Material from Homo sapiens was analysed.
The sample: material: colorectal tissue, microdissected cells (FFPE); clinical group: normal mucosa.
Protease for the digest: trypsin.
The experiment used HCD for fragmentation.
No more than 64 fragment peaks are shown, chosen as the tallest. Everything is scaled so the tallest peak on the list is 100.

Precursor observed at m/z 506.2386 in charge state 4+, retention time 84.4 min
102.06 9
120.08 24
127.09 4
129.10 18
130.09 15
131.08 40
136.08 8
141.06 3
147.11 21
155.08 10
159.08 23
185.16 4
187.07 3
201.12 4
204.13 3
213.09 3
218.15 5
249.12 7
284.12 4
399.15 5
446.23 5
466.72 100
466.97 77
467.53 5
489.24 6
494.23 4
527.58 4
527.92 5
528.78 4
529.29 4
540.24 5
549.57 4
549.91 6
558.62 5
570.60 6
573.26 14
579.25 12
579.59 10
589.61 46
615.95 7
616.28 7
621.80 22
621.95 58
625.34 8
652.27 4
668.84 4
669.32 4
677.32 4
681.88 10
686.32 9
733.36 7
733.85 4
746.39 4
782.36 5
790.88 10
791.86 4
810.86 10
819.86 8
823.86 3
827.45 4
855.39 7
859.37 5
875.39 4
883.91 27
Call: SAPGEDEEC[Carbamidomethyl]GRVRDFVAK
P(correct): 90%
Molecular formula: C83H132N26O31S | Calculated monoisotopic mass: 2020.9273 Da | Precursor error: -1.0 ppm | Share of listed intensity explained: 72% | Species: Homo sapiens | Neutral mass: 2020.925 Da | Order not fixed by the main ion series: S1-A2, E8-V16
What each peak is:
102.06	imm E
120.08	imm F
127.09	internal PG-CO
129.10	y1-H2O
130.09	y1-NH3
131.08	a2
141.06	b2-H2O
147.11	y1
155.08	internal PG
159.08	b2
187.07	internal GE
201.12	y2-NH3
218.15	y2
284.12	internal PGE
399.15	internal PGED
446.23	y11 3+
466.72	y16 4+
466.97	y16 4+ isotope
489.24	y12 3+
527.58	y13 3+
527.92	y13 3+ isotope
570.60	y14 3+
589.61	y15 3+
621.95	y16 3+
668.84	y11 2+
733.36	y12 2+
782.36	y13-NH3 2+
790.88	y13 2+
855.39	y14 2+
875.39	y15-NH3 2+
883.91	y15 2+